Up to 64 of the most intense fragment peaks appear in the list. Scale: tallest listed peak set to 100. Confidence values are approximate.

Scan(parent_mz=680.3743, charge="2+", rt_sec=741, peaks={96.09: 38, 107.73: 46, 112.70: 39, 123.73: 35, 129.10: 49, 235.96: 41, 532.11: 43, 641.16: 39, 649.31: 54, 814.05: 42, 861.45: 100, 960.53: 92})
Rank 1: GKDVVVLGC[Carbamidomethyl]EKR
Confidence: very likely, 85%
Alternative assignments: none
Chemical formula: C57H102N18O18S; Calculated monoisotopic mass: 1358.7340 Da; Precursor error: +0.0 ppm; Explained intensity: 40%; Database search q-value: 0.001; Protein match: Proteasome subunit alpha type (ASPBRDRAFT_26327, A0A1L9UVM6); Residues: 38-49; Species: Aspergillus brasiliensis; Precursor neutral mass: 1358.734 Da; Order not fixed by the main ion series: G1-V4, V6-L7, G8-R12
Marked peaks: y5 at 649.31; y7 at 861.45; y8 at 960.53

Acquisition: The sample was sourced from Aspergillus brasiliensis CBS 101740. Recorded for this sample: strain: CBS 101740; material: conidia; treatment: pulsed light; dose: 1.24 J/cm2. Digestion enzyme: trypsin. Which instrument? Q Exactive HF.